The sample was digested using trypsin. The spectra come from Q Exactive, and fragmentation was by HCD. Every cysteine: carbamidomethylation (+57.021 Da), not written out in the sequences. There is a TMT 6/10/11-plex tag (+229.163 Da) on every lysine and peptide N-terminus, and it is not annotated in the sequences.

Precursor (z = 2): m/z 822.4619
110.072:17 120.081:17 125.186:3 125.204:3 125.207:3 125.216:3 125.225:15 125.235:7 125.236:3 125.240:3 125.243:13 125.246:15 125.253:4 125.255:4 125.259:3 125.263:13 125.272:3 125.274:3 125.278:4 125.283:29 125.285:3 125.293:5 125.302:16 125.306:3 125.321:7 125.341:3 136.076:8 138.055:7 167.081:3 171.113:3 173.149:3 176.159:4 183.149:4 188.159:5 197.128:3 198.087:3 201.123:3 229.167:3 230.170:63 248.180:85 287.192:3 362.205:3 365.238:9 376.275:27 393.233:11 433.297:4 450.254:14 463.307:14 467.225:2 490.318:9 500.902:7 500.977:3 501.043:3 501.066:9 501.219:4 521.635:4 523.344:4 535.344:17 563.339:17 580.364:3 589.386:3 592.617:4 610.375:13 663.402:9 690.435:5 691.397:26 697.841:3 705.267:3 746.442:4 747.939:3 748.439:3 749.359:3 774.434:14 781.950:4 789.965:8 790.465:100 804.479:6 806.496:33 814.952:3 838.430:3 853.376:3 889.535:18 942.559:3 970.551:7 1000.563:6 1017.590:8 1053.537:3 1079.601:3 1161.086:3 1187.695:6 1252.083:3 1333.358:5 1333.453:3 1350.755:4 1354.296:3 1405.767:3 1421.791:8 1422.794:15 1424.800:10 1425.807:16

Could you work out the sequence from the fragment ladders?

A precursor at m/z 822.4619 with charge 2+ means a neutral mass of 1642.909 Da.

From a start of water plus a proton (19.018), the y ions read from the C-terminal end:
y1 376.275: +357.257 = K(+229.16)
y2 463.307: +87.032 = S
y3 610.375: +147.068 = F
y5 806.496: +196.121 = a gap that could be P + V
Gap from the last y ion to MH+: 837.42 = a gap that this step does not resolve

The b series is read from the N-terminus and starts from a proton (1.007):
b1 393.233: +392.226 = Y with the terminal +229.16
b2 450.254: +57.021 = G
b3 563.339: +113.085 = L/I
b4 691.397: +128.058 = Q
b5 838.430: +147.033 = M(+15.99)

Partial sequence: YGLQM(+15.99)(196.121 Da)FSK. Any L could be I.

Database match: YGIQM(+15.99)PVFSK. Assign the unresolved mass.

- PV: calculated 196.121, observed 196.121
Whole peptide: calculated 1642.916 Da, measured 1642.909.

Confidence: high, 99%
Fragment matches: 376.275 is y1 | 463.307 is y2 | 610.375 is y3 | 806.496 is y5 | 393.233 is b1 | 450.254 is b2 | 563.339 is b3 | 691.397 is b4 | 838.430 is b5 | 889.535 is y6-CH4SO | 1017.590 is y7-CH4SO | 1187.695 is y9-CH4SO | 774.434 is b5-CH4SO | 970.551 is b7-CH4SO | 365.238 is a1 | 535.344 is a3 | 663.402 is a4 | 790.465 is precursor-CH4SO²⁺ | 120.081 is immonium F | 136.076 is immonium Y | 230.170 is cleaved tag